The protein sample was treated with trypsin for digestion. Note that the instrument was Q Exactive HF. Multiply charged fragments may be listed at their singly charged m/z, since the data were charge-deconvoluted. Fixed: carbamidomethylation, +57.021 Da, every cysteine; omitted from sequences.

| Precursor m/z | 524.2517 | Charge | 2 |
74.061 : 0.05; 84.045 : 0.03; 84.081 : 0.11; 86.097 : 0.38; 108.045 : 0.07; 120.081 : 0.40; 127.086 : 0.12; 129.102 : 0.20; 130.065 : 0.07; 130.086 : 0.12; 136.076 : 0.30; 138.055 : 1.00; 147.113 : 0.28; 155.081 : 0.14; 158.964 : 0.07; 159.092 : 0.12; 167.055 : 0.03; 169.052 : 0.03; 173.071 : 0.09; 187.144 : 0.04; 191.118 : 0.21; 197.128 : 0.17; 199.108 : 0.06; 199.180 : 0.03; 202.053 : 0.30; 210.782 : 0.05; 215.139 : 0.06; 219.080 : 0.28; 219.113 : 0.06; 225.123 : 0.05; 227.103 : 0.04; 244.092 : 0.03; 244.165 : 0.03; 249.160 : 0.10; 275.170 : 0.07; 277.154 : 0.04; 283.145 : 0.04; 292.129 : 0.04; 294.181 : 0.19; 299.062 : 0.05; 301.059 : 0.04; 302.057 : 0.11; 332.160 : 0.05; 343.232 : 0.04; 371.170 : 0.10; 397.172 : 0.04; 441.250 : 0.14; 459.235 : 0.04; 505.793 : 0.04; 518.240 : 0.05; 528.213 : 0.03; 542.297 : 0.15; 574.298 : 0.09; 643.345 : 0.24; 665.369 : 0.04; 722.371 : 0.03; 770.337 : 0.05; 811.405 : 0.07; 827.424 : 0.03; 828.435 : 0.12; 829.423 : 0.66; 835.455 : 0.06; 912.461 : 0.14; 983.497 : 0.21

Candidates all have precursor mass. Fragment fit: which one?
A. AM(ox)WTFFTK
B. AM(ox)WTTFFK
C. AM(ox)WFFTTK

Answer: B

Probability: 0.99
Peak labels: y1 = 147.113 | y2 = 294.181 | y3 = 441.250 | y4 = 542.297 | y5 = 643.345 | y6 = 829.423 | b2 = 219.080 | y1-H2O = 129.102 | y1-NH3 = 130.086 | y2-NH3 = 277.154 | y7-CH4SO = 912.461 | b2-CH4SO = 155.081 | imm(T) = 74.061 | imm(K-NH3) = 84.081 | imm(F) = 120.081 | imm(W) = 159.092